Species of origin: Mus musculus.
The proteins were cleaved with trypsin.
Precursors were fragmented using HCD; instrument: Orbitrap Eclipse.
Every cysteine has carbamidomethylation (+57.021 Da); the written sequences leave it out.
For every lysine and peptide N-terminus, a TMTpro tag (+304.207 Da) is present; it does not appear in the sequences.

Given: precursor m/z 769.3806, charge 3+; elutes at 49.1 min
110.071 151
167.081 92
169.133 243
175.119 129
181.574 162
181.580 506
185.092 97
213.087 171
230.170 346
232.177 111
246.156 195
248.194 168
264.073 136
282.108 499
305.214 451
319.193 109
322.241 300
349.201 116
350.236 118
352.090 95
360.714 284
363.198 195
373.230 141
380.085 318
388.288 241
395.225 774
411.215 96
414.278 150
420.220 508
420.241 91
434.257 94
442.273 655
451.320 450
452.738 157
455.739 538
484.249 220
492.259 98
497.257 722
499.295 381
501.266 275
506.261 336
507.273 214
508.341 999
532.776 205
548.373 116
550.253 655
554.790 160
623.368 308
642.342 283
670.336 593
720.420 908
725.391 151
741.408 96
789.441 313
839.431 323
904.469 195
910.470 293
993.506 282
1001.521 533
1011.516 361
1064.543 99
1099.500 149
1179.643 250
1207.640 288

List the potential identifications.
{"HGPENATPVPDS(ph)PDGK": 0.99}

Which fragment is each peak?
y1: 451.320
y2: 508.341
y3: 623.368
y4: 720.420
y4 2+: 360.714
y7: 1099.500
y7 2+: 550.253
b1: 442.273
b2: 499.295
b4: 725.391
b4 2+: 363.198
b5: 839.431
b5 2+: 420.220
b6: 910.470
b6 2+: 455.739
b7: 1011.516
b7 2+: 506.261
b8 2+: 554.790
b9: 1207.640
y5-H3PO4: 789.441
y5-H3PO4 2+: 395.225
y6-H3PO4: 904.469
y6-H3PO4 2+: 452.738
y7-H3PO4: 1001.521
y7-H3PO4 2+: 501.266
b5-H2O 2+: 411.215
b7-H2O: 993.506
b7-H2O 2+: 497.257
a1: 414.278
a9: 1179.643
int. PD-CO: 185.092
int. PD: 213.087
int. PDS(ph): 380.085
immonium H: 110.071
tag ion: 305.214

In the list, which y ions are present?
y1, y2, y3, y4 and y7.

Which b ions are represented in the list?
b1, b2, b4, b5, b6, b7, b8 and b9.